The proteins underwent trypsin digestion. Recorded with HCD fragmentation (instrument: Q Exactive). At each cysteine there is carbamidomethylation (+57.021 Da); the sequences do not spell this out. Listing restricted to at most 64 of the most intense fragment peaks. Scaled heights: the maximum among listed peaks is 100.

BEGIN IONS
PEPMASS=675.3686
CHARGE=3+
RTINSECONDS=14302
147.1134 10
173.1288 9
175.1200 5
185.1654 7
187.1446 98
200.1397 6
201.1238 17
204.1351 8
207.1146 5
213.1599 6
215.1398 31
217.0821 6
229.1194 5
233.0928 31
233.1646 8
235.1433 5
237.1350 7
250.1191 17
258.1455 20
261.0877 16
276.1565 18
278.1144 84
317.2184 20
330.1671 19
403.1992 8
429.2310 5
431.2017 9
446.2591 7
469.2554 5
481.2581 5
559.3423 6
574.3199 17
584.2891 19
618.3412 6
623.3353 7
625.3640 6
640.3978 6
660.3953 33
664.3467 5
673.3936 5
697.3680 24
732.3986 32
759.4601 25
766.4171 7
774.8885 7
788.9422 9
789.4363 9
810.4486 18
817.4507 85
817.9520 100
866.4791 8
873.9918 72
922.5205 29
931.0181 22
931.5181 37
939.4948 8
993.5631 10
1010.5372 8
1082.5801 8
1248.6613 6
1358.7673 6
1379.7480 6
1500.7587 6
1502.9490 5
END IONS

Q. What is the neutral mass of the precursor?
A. 2023.084 Da [(m/z − 1.00728) × 3].

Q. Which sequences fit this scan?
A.
#1 YNLGLDLRTAAYVNAIEK, high

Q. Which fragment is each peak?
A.
y1	147.11
a2	250.12
y2-H2O	258.15
b2-NH3	261.09
y2	276.16
b2	278.11
y9-NH3++	481.26
y5	574.32
y11++	618.34
y6	673.39
y13++	732.40
y14++	788.94
y15++	817.45
y15++ 13C	817.95
y16++	873.99
y17++	931.02
y17++ 13C	931.52
b17++	939.49

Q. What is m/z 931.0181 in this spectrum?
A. m/z 931.0181 is labelled y17++, which refers to the last 17 residues (NLGLDLRTAAYVNAIEK), charge 2+.

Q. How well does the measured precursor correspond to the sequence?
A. The error is +5.0 ppm relative to the theoretical m/z of 675.3652.